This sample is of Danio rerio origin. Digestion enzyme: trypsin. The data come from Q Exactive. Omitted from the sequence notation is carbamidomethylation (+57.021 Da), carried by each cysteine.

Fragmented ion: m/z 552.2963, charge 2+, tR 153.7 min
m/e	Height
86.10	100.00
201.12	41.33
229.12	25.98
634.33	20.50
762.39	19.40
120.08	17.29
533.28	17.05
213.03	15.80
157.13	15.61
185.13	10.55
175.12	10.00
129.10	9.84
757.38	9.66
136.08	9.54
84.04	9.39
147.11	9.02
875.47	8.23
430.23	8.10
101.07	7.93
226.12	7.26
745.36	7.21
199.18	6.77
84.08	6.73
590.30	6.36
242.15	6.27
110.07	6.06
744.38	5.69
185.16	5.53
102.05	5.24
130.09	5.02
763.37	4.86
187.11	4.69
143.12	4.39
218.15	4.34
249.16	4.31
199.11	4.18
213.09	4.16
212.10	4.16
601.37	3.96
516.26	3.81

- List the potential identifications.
  DLLQTPNFR
Certainty: 0.99

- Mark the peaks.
  y1 175.12, y4 533.28, y5 634.33, y6 762.39, y7 875.47, b2 229.12, y4-NH3 516.26, y6-H2O 744.38, y6-NH3 745.36, a2 201.12, internal TP 199.11, internal PN 212.10, internal LQ 242.15, immonium Q-NH3 84.04, immonium L/I 86.10, immonium Q 101.07, immonium F 120.08

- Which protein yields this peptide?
  Glycerol-3-phosphate dehydrogenase 1-like protein (gpd1l, Q5XIZ6), residues 180 to 188.

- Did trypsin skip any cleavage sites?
  Missed cleavages: none.

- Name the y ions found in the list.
  y1, y4, y5, y6 and y7.

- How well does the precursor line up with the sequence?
  A theoretical m/z of 552.2958 puts the error at +0.9 ppm.